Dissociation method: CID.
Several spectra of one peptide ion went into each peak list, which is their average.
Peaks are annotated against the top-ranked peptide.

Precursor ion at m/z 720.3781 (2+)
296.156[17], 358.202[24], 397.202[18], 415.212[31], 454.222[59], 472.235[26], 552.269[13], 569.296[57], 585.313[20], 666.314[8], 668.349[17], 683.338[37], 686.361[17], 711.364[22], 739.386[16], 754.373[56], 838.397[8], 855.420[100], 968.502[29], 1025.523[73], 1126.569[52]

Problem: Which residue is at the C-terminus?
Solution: Residue: lysine (K).

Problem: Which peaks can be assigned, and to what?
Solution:
| m/z | ion |
|---|---|
| 358.202 | y3 |
| 569.296 | y5 |
| 683.338 | y6 |
| 754.373 | y7 |
| 855.420 | y8 |
| 1025.523 | y10 |
| 1126.569 | y11 |
| 415.212 | b4 |
| 472.235 | b5 |
| 585.313 | b6 |
| 686.361 | b7 |
| 552.269 | y5-NH3 |
| 666.314 | y6-NH3 |
| 838.397 | y8-NH3 |
| 296.156 | b3-H2O |
| 397.202 | b4-H2O |
| 454.222 | b5-H2O |
| 668.349 | b7-H2O |
| 739.386 | b8-H2O |
| 711.364 | parent-H2O++ |

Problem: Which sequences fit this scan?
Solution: (ac)-ASLTGLTANPNPNK (very strong)